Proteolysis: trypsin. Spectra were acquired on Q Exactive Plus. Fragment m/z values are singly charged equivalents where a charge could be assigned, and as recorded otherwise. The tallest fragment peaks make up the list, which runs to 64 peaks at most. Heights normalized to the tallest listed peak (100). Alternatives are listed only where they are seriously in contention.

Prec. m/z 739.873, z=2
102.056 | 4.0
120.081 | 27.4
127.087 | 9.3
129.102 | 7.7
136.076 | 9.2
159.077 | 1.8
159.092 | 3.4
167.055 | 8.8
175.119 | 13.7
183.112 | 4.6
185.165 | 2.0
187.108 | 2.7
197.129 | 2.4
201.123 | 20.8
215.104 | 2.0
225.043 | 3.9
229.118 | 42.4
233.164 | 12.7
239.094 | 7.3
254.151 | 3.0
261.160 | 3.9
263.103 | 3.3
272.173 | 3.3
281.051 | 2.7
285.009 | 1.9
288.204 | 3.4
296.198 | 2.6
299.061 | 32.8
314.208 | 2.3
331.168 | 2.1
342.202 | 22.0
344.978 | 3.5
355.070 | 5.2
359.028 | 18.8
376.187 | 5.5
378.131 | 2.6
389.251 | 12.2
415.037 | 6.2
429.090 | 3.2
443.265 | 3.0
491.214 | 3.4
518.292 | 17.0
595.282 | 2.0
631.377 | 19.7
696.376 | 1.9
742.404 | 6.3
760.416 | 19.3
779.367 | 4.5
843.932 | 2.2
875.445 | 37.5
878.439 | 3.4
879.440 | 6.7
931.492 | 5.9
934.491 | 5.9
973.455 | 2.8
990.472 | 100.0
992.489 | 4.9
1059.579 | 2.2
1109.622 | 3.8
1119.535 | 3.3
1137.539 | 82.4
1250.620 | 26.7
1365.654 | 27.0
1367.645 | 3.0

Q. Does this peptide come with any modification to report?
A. No, there is none to report.

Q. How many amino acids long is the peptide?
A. It has 12 residues.

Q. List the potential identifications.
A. IDLFDDEIETLR (very high)

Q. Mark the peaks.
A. imm. E 102.056, imm. F 120.081, y(1) 175.119, a(2) 201.123, b(2) 229.118, LF-28 internal 233.164, LF internal 261.160, FD internal 263.103, y(2) 288.204, a(3) 314.208, b(3) 342.202, DLF internal 376.187, FDD internal 378.131, y(3) 389.251, DLFD internal 491.214, y(4) 518.292, y(5) 631.377, y(6)-18 742.404, y(6) 760.416, y(7) 875.445, y(8)-17 973.455, y(8) 990.472, y(9)-18 1119.535, y(9) 1137.539, y(10) 1250.620, y(11) 1365.654